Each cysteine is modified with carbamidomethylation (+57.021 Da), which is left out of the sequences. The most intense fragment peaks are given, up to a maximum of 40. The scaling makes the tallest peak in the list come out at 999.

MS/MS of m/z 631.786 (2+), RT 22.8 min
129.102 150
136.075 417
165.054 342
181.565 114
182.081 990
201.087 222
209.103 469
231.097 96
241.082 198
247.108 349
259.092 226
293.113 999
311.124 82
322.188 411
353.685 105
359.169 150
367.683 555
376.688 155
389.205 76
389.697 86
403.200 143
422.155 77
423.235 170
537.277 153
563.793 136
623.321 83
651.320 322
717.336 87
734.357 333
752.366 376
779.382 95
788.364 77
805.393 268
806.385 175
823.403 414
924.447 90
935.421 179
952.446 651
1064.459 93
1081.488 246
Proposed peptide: AHITNNTAEEY
Estimated probability: 99%
Also possible: none
Elemental formula: C53H79N15O21; Theoretical neutral mass: 1261.5575 Da; Explained intensity: 83%; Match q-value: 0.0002; Organism: Homo sapiens; Neutral mass: 1261.557 Da; Stretches of unproven order: A1-H2
Explained peaks:
129.102 150 n/a
136.075 417 immonium Y
165.054 342 n/a
181.565 114 n/a
182.081 990 y1
201.087 222 int. AE
209.103 469 b2
231.097 96 int. EE-CO
241.082 198 int. EE-H2O
247.108 349 n/a
259.092 226 int. EE
293.113 999 y2-H2O
311.124 82 y2
322.188 411 b3
353.685 105 n/a
359.169 150 n/a
367.683 555 b7-H2O^2
376.688 155 b7^2
389.205 76 n/a
389.697 86 n/a
403.200 143 b8-H2O^2
422.155 77 y3-H2O
423.235 170 b4
537.277 153 b5
563.793 136 n/a
623.321 83 a6
651.320 322 b6
717.336 87 n/a
734.357 333 b7-H2O
752.366 376 b7
779.382 95 n/a
788.364 77 n/a
805.393 268 b8-H2O
806.385 175 b8-NH3
823.403 414 b8
924.447 90 a9
935.421 179 b9-NH3
952.446 651 b9
1064.459 93 b10-NH3
1081.488 246 b10

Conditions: Species: Homo sapiens. The digesting enzyme was chymotrypsin. Instrument: Orbitrap Eclipse (fragmentation by HCD).